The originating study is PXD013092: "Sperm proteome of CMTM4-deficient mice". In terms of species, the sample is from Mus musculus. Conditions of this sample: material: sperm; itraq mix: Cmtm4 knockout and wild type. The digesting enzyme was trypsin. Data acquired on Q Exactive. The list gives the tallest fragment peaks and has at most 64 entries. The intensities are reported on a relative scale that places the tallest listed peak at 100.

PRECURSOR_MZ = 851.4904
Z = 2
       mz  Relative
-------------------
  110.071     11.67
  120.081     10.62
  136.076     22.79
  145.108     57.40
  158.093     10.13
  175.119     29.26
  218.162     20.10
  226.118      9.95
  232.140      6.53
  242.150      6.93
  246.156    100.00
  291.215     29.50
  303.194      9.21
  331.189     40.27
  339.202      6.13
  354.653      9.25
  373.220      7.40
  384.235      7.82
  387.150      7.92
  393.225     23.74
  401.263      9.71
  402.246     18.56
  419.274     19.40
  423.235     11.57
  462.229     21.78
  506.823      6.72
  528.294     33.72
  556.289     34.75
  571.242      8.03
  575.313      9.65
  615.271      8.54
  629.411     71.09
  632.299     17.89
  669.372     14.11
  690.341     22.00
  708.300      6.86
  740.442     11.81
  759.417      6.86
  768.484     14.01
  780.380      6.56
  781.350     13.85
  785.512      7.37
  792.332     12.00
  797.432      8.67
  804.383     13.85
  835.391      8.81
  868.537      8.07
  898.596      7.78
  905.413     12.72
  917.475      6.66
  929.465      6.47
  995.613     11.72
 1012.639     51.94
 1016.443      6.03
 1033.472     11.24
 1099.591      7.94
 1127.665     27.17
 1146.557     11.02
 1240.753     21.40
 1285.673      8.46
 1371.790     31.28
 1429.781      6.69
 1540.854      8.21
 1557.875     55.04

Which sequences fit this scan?
[iTRAQ4plex]-WMLDNLRPIQK[iTRAQ4plex], probability 0.99

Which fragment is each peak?
145.11 is cleaved tag, 291.22 is y1, 303.19 is a1, 331.19 is b1, 339.20 is PIQ internal, 384.24 is NLR internal, 401.26 is y2-H2O, 402.25 is y2-NH3, 419.27 is y2, 462.23 is b2, 506.82 is y7(2+), 575.31 is b3, 629.41 is y4, 690.34 is b4, 768.48 is y5-NH3, 785.51 is y5, 804.38 is b5, 898.60 is y6, 917.48 is b6, 995.61 is y7-NH3, 1012.64 is y7, 1127.67 is y8, 1240.75 is y9, 1371.79 is y10

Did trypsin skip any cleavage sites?
None present.

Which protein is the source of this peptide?
Glycerol kinase 2 (Gk2, Q9WU65), residues 156 to 166.